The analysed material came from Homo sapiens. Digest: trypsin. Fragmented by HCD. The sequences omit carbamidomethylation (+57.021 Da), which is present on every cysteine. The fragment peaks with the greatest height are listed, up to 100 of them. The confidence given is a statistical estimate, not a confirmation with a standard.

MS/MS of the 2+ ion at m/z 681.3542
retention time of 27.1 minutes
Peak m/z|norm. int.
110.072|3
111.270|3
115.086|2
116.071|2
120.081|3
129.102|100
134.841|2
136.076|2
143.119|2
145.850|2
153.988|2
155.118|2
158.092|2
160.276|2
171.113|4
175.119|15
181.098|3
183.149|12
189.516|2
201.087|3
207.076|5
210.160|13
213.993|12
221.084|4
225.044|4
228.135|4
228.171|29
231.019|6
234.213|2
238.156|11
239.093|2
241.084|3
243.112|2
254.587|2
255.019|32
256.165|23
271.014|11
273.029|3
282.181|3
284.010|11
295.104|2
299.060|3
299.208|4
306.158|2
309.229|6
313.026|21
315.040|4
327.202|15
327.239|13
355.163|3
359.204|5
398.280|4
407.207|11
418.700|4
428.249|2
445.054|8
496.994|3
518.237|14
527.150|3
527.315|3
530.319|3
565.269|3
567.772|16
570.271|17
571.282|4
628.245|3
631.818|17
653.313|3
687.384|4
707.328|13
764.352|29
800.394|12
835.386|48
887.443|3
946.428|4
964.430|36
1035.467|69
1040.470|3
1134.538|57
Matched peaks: 175.12 (y1 +R) | 306.16 (y2 +M) | 407.21 (y3 +T) | 570.27 (y4 +Y) | 707.33 (y5 +H) | 764.35 (y6 +G) | 835.39 (y7 +A) | 964.43 (y8 +E) | 1035.47 (y9 +A) | 518.24 (y9^2) | 1134.54 (y10 +V) | 567.77 (y10^2) | 631.82 (y11^2 +K) | 228.17 (b2 +VK) | 327.24 (b3 +V) | 398.28 (b4 +A) | 527.32 (b5 +E) | 158.09 (y1-17) | 946.43 (y8-18) | 210.16 (b2-18) | 309.23 (b3-18) | 143.12 (int. VA-28) | 171.11 (int. VA) | 201.09 (int. AE) | 299.21 (int. KVA) | 428.25 (int. KVAE) | 110.07 (Imm-H) | 136.08 (Imm-Y)
First choice: VKVAEAGHYTMR
Estimated probability: 99%
Mods: none
Calculated mass: 1360.6922 Da
Cleavages seen: 11 of 11
Organism: Homo sapiens
Order not fixed by the main ion series: none